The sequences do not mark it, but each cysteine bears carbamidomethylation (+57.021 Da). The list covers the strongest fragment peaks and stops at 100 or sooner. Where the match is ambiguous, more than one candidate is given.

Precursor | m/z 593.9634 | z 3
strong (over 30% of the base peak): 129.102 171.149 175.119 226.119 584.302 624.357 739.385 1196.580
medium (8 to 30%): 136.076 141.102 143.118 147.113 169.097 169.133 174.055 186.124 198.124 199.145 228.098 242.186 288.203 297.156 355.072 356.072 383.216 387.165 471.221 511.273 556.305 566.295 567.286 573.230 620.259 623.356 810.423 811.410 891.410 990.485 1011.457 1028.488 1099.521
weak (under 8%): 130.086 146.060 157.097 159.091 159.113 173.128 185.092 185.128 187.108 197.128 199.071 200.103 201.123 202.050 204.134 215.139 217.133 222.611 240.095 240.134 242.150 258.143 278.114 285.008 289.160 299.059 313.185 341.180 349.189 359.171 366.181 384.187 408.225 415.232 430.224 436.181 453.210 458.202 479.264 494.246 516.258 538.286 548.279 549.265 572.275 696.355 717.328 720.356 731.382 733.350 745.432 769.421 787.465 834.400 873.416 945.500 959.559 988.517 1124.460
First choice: PQASSLPAW[Dioxidation]ADLQAHR
Certainty: 0.90
Lower-ranked matches: none found
Mods: dioxidation on W9; Monoisotopic mass: 1778.8700 Da; Matched intensity: 53%; Backbone bonds with an ion: 13 of 15; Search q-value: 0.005; Observed mass: 1778.868 Da
Peaks accounted for: y1 = 175.12, y3 = 383.22, y4 = 511.27, y5 = 624.36, y6 = 739.39, y7 = 810.42, y8 = 1028.49, y9 = 1099.52, y10 = 1196.58, b2 = 226.12, b3 = 297.16, b4 = 384.19, b5 = 471.22, b6 = 584.30, y4-NH3 = 494.25, y8-NH3 = 1011.46, b4-H2O = 366.18, b5-H2O = 453.21, b6-H2O = 566.30, a2 = 198.12, a6 = 556.31, internal-PA-CO = 141.10, internal-PA = 169.10, internal-SL-CO = 173.13, internal-QA = 200.10, internal-SL = 201.12, internal-LQ = 242.15, internal-LQA = 313.19, internal-PAW[Dioxidation] = 387.17, internal-PAW[Dioxidation]A = 458.20, internal-PAW[Dioxidation]AD = 573.23, W immonium = 159.09

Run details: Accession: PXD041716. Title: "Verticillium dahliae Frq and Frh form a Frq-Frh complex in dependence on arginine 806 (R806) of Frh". organism=Verticillium dahliae JR2. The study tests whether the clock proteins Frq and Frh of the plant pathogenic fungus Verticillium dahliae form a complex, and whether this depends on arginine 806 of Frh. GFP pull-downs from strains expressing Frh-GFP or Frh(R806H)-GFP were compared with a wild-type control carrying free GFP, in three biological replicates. The sample: strain: JR2; material: mycelium; medium: simulated xylem medium; time: 2 days; extract: GFP pull-down eluate. Protease: trypsin. The experiment used Q Exactive HF as its mass spectrometer. Multiply charged fragments may be listed at their singly charged m/z, since the data were charge-deconvoluted.